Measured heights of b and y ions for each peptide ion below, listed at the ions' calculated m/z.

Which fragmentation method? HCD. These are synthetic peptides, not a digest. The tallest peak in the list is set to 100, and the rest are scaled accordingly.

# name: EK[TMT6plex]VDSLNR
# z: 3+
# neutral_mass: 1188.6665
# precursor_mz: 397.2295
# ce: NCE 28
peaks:
productMz=487.308 | int=100.0 | ion=b2
productMz=604.305 | int=82.0 | ion=y5
productMz=489.278 | int=78.0 | ion=y4
productMz=175.119 | int=40.0 | ion=y1
productMz=289.162 | int=27.0 | ion=y2
productMz=402.246 | int=21.0 | ion=y3
productMz=703.373 | int=16.0 | ion=y6
productMz=530.819 | int=11.0 | ion=y7++

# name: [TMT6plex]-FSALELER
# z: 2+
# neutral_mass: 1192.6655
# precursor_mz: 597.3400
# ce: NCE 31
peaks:
productMz=777.434 | int=100.0 | ion=b5
productMz=175.119 | int=97.0 | ion=y1
productMz=1019.561 | int=45.0 | ion=b7
productMz=417.246 | int=40.0 | ion=y3
productMz=648.392 | int=37.0 | ion=b4
productMz=817.441 | int=33.0 | ion=y7
productMz=890.518 | int=33.0 | ion=b6
productMz=535.308 | int=28.0 | ion=b3
productMz=377.239 | int=22.0 | ion=b1
productMz=464.271 | int=11.0 | ion=b2
productMz=730.409 | int=9.0 | ion=y6
productMz=659.372 | int=6.0 | ion=y5
productMz=304.162 | int=5.0 | ion=y2
productMz=546.288 | int=3.0 | ion=y4

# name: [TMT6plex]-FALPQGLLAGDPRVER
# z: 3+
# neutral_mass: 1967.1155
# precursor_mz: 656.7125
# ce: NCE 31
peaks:
productMz=328.696 | int=100.0 | ion=y5++
productMz=1312.746 | int=15.0 | ion=b11
productMz=656.384 | int=12.0 | ion=y5
productMz=561.360 | int=8.0 | ion=b3
productMz=175.119 | int=5.0 | ion=y1
productMz=704.389 | int=3.0 | ion=y13++
productMz=843.493 | int=3.0 | ion=b6
productMz=897.509 | int=3.0 | ion=b15++
productMz=448.276 | int=2.0 | ion=b2
productMz=956.577 | int=2.0 | ion=b7
productMz=377.239 | int=1.0 | ion=b1
productMz=796.449 | int=1.0 | ion=y15++
productMz=899.469 | int=1.0 | ion=y8

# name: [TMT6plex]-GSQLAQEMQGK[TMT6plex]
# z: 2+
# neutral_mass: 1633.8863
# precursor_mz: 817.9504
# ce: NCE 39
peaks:
productMz=502.282 | int=100.0 | ion=b3
productMz=433.297 | int=76.0 | ion=y2
productMz=615.366 | int=68.0 | ion=b4
productMz=686.403 | int=48.0 | ion=b5
productMz=374.224 | int=42.0 | ion=b2
productMz=376.276 | int=38.0 | ion=y1
productMz=943.505 | int=38.0 | ion=b7
productMz=561.356 | int=36.0 | ion=y3
productMz=692.396 | int=36.0 | ion=y4
productMz=814.462 | int=36.0 | ion=b6
productMz=287.192 | int=28.0 | ion=b1
productMz=821.439 | int=24.0 | ion=y5
productMz=1020.535 | int=22.0 | ion=y7
productMz=949.497 | int=16.0 | ion=y6
productMz=1074.545 | int=12.0 | ion=b8
productMz=1133.619 | int=8.0 | ion=y8
productMz=1202.604 | int=8.0 | ion=b9
productMz=1259.625 | int=4.0 | ion=b10
productMz=1261.677 | int=4.0 | ion=y9
productMz=1348.709 | int=4.0 | ion=y10

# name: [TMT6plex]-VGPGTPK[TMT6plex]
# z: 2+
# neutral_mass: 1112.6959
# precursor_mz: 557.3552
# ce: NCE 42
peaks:
productMz=473.328 | int=100.0 | ion=y2
productMz=329.239 | int=43.0 | ion=b1
productMz=785.472 | int=37.0 | ion=y6
productMz=386.260 | int=28.0 | ion=b2
productMz=376.276 | int=19.0 | ion=y1
productMz=641.382 | int=19.0 | ion=b5
productMz=728.450 | int=19.0 | ion=y5
productMz=540.334 | int=10.0 | ion=b4
productMz=574.376 | int=6.0 | ion=y3
productMz=316.202 | int=4.0 | ion=y4++
productMz=364.729 | int=3.0 | ion=y5++

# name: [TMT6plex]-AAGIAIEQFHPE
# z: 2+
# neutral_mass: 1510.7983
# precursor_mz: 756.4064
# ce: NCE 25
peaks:
productMz=634.353 | int=100.0 | ion=b10++
productMz=245.113 | int=19.0 | ion=y2
productMz=1130.641 | int=18.0 | ion=b9
productMz=382.172 | int=9.0 | ion=y3
productMz=726.471 | int=7.0 | ion=b6
productMz=983.572 | int=7.0 | ion=b8
productMz=855.514 | int=6.0 | ion=b7
productMz=613.387 | int=5.0 | ion=b5
productMz=682.880 | int=4.0 | ion=b11++
productMz=372.244 | int=3.0 | ion=b2
productMz=542.350 | int=3.0 | ion=b4
productMz=657.299 | int=3.0 | ion=y5
productMz=529.241 | int=2.0 | ion=y4
productMz=301.207 | int=1.0 | ion=b1

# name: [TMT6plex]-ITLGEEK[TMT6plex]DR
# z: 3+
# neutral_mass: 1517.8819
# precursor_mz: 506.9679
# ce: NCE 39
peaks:
productMz=175.119 | int=100.0 | ion=y1
productMz=672.892 | int=60.0 | ion=b8++
productMz=588.825 | int=36.0 | ion=y8++
productMz=444.302 | int=32.0 | ion=b2
productMz=343.254 | int=28.0 | ion=b1
productMz=388.727 | int=28.0 | ion=y4++
productMz=324.206 | int=20.0 | ion=y3++
productMz=614.407 | int=16.0 | ion=b4
productMz=557.386 | int=12.0 | ion=b3
productMz=743.450 | int=12.0 | ion=b5
productMz=481.759 | int=8.0 | ion=y6++
productMz=538.301 | int=8.0 | ion=y7++
productMz=615.379 | int=8.0 | ion=b7++
productMz=872.493 | int=4.0 | ion=b6
productMz=962.510 | int=4.0 | ion=y6

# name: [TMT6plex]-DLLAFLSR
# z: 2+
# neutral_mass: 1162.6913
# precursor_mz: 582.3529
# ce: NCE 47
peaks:
productMz=642.402 | int=100.0 | ion=b4
productMz=345.197 | int=83.0 | ion=b1
productMz=571.365 | int=81.0 | ion=b3
productMz=175.119 | int=78.0 | ion=y1
productMz=458.281 | int=65.0 | ion=b2
productMz=819.509 | int=28.0 | ion=y7
productMz=789.471 | int=22.0 | ion=b5
productMz=262.151 | int=15.0 | ion=y2
productMz=593.341 | int=12.0 | ion=y5
productMz=522.303 | int=9.0 | ion=y4
productMz=706.425 | int=8.0 | ion=y6
productMz=375.235 | int=7.0 | ion=y3
productMz=902.555 | int=2.0 | ion=b6